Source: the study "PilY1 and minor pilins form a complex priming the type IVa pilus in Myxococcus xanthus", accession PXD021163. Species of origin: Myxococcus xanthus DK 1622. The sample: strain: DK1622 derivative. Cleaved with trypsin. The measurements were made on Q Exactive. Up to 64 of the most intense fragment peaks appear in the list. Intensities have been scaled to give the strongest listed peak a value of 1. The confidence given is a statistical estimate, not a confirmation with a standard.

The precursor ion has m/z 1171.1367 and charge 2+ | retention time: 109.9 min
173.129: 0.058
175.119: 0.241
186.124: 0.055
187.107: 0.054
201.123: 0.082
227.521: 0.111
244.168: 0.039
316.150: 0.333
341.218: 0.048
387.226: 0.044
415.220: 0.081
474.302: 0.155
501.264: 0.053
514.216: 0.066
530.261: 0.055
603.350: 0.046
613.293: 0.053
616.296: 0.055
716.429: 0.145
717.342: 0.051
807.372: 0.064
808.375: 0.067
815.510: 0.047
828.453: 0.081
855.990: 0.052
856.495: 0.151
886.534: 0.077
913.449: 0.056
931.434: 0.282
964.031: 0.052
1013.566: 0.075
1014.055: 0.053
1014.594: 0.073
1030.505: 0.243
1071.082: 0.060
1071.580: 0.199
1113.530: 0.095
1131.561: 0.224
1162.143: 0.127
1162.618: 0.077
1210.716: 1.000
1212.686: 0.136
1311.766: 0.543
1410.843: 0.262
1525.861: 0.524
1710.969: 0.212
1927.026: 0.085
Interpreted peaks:
- y1, 175.12
- y4, 474.30
- y5, 603.35
- y6, 716.43
- y7, 815.51
- y8, 886.53
- y9, 1014.59
- y11, 1210.72
- y12, 1311.77
- y13, 1410.84
- y14, 1525.86
- y16, 1710.97
- y16++, 855.99
- y18, 1927.03
- y18++, 964.03
- y19++, 1013.57
- y20++, 1071.08
- b2, 201.12
- b3, 316.15
- b4, 415.22
- b9, 931.43
- b10, 1030.51
- b11, 1131.56
- b6-H2O, 613.29
- b11-H2O, 1113.53
- a2, 173.13
- a4, 387.23
- prec-H2O++, 1162.14
- prec-NH3++, 1162.62
- internal GK, 186.12
- internal VS, 187.11
First choice: TVDVSEGKDVTPVQAVLESLVR (prob. 0.99)
Modifications: none | Calculated monoisotopic mass: 2340.2537 Da | Matched intensity: 81% | Cleavages seen: 15 of 21 | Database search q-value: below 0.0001 | Source protein: Serine/threonine protein kinase (MXAN_5696, Q1D0I9) | Protein's organism: Myxococcus xanthus | Precursor neutral mass: 2340.259 Da